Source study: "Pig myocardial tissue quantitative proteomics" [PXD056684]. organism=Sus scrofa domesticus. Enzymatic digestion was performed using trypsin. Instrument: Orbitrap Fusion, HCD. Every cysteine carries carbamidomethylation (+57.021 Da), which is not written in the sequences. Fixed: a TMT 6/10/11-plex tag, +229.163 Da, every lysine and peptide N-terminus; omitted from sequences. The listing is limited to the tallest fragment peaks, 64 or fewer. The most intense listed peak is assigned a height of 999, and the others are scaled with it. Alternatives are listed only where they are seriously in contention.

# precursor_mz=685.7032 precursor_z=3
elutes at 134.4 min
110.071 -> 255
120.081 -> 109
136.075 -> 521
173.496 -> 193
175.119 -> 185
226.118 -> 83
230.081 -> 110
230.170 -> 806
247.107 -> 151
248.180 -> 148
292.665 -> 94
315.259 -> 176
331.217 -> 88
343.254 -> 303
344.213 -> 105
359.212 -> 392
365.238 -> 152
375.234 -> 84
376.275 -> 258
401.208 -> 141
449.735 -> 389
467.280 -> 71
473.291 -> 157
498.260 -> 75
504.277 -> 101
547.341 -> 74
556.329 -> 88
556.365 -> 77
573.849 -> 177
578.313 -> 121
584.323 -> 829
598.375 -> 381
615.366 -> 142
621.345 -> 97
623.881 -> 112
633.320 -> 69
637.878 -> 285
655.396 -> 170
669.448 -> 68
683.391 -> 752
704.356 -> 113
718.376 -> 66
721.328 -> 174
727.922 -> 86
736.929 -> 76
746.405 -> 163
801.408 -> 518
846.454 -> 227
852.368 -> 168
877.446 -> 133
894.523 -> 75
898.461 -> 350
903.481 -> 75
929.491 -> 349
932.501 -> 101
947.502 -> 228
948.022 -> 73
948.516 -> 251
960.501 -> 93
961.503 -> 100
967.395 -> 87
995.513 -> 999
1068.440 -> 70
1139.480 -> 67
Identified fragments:
995.513	y9
584.323	b3
230.170	intact tag
683.391	b4
136.075	imm Y
801.408	y7
359.212	b1
449.735	y8 2+
898.461	y8
929.491	b6-H2O
947.502	b6
846.454	b5
175.119	y1
655.396	a4
401.208	y7 2+
704.356	y6
504.277	y4
331.217	a1
556.329	a3
375.234	y3
226.118	internal PQ
498.260	y9 2+
633.320	y5
Proposed peptides:
- EPQVYTLPPPAEELSR: confident
Theoretical neutral mass: 2054.0887 Da
Measured neutral mass: 2054.088 Da
Residues whose order the peaks leave open: P2-Q3, L14-S15